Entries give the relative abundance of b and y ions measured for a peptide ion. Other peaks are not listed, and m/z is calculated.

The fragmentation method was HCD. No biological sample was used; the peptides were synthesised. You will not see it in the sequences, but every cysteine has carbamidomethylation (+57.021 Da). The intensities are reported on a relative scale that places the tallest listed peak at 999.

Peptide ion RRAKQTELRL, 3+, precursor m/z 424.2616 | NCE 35
- 132.102,347 y1
- 256.674,289 b4++
- 288.203,550 y2
- 371.228,348 b6++
- 384.247,276 b3
- 401.287,613 y3
- 435.749,999 b7++
- 492.291,372 b8++
- 631.377,529 y5
- 759.436,272 y6

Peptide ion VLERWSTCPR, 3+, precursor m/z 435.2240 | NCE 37
- 175.119,192 y1
- 213.160,41 b2
- 272.172,191 y2
- 432.202,126 y3
- 481.735,325 y7++
- 498.303,19 b4
- 533.250,167 y4
- 546.256,639 y8++
- 602.798,999 y9++
- 620.282,344 y5
- 806.361,416 y6

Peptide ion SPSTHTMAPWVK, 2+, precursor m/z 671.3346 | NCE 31
- 147.113,862 y1
- 185.092,338 b2
- 246.181,571 y2
- 272.124,101 b3
- 373.172,81 b4
- 407.182,80 b8++
- 432.261,105 y3
- 455.708,370 b9++
- 485.252,412 y8++
- 510.231,227 b5
- 529.313,856 y4
- 535.776,235 y9++
- 548.748,203 b10++
- 579.292,341 y10++
- 598.282,43 b11++
- 600.350,260 y5
- 611.278,221 b6
- 627.819,519 y11++
- 731.391,426 y6
- 742.319,209 b7
- 813.356,999 b8
- 832.439,754 y7
- 910.409,102 b9
- 969.497,526 y8
- 1070.545,199 y9
- 1096.488,653 b10
- 1157.577,346 y10
- 1195.556,277 b11

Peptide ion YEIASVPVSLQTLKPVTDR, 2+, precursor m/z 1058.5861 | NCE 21
- 175.119,10 y1
- 293.113,6 b2
- 477.234,5 b4
- 587.315,20 y5
- 663.335,11 b6
- 715.410,6 y6
- 727.422,18 y13++
- 912.533,6 y17++
- 929.541,4 y8
- 1059.572,999 b10
- 1170.684,3 y10
- 1257.716,4 y11
- 1453.837,52 y13
- 1942.053,4 b18